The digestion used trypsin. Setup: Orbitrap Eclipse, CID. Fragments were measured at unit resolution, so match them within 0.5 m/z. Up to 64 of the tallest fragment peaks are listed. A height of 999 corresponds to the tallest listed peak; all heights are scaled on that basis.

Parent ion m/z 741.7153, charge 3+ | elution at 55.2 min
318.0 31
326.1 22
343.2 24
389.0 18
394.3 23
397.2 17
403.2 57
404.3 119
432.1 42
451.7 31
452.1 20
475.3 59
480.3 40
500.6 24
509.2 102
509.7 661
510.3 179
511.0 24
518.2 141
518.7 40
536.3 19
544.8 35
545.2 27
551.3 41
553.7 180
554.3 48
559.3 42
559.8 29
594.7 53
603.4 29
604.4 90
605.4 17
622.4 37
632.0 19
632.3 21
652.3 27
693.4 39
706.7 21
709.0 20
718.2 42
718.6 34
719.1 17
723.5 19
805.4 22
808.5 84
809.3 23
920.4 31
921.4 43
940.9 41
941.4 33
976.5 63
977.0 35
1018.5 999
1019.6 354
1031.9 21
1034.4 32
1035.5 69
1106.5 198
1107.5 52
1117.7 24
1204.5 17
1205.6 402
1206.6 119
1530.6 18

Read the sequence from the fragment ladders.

For the precursor at m/z 741.7153 in charge state 3+, the neutral mass is 2222.124 Da.

Reading from the C-terminal end, the y series starts at water plus a proton (19.018):
y? 343.2: +324.2 = an open gap
y? 480.3: +137.1 = H
y? 551.3: +71.0 = A
y? 622.4: +71.1 = A
y? 693.4: +71.0 = A
y? 808.5: +115.1 = D
y? 921.4: +112.9 = L/I
y? 1018.5: +97.1 = P
y? 1117.7: +99.2 = V
Spacing between the final y ion and MH+: 1105.4 = an open gap

b ladder as read from the N-terminus, with a proton (1.007) as the base:
b1 404.3: +403.3 = V with the terminal +304.21
b2 475.3: +71.0 = A
b3 604.4: +129.1 = E
b5 805.4: +201.0 = perhaps N + S (order unknown)
b6 920.4: +115.0 = D
b7 1035.5: +115.1 = D
b8 1106.5: +71.0 = A
b9 1205.6: +99.1 = V

So far the sequence reads (+304.21)-VAE<gap 201.0>DDAVPLDAAAH<gap 324.2>, with masses in place of the unread parts. I and L are not distinguished.

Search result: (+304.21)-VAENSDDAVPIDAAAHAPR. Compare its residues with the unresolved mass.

NS weighs 201.075, for the gap of 201.0.
APR weighs 324.191, for the gap of 324.2.
The whole peptide comes to 2222.125 Da, against 2222.124 measured.

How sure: near certain
Fragment matches:
343.2,y3
404.3,b1
475.3,b2
480.3,y4
509.7,y10^2
518.2,b7^2
551.3,y5
553.7,b8^2
559.3,y11^2
603.4,b9^2
604.4,b3
605.4,b3 13C
622.4,y6
693.4,y7
805.4,b5
808.5,y8
809.3,y8 13C
920.4,b6
921.4,y9
940.9,b16^2
976.5,b17^2
1018.5,y10
1019.6,y10 13C
1035.5,b7
1106.5,b8
1107.5,b8 13C
1117.7,y11
1205.6,b9
1206.6,b9 13C